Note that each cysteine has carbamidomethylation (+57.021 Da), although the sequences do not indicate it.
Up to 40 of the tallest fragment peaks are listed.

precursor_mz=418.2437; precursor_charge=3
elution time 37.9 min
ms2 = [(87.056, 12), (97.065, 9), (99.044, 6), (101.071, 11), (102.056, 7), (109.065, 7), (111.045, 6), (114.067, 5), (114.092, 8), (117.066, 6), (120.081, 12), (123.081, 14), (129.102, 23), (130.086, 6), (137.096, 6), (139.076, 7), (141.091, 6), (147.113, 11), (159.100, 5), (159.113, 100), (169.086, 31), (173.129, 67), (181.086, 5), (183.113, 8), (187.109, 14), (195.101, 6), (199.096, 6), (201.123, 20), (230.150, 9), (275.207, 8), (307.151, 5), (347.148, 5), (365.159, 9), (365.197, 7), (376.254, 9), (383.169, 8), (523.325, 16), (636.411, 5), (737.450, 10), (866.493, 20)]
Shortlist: {"SVSLETIFTKK": "99%"}
Molecular formula: C57H97N13O18
Calculated monoisotopic mass: 1251.7075 Da
Mass error: +1.4 ppm
Bond coverage: 8 of 10
Protein: TIGR00266 family protein (ANACAC_00868, B0MBE1)
Measured neutral mass: 1251.709 Da
Fragment assignments:
m/z 102.06: immonium E
m/z 120.08: immonium F
m/z 129.10: y1-H2O
m/z 130.09: y1-NH3
m/z 147.11: y1
m/z 159.11: a2
m/z 187.11: b2
m/z 275.21: y2
m/z 376.25: y3
m/z 523.33: y4
m/z 636.41: y5
m/z 737.45: y6
m/z 866.49: y7

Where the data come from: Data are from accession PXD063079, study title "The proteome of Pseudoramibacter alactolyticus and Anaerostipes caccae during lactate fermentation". The study covers Anaerostipes caccae and Pseudoramibacter alactolyticus. Experimental condition: material: cells; time: mid-exponential phase. The digest was prepared with trypsin. MS/MS on Q Exactive, fragmentation by HCD.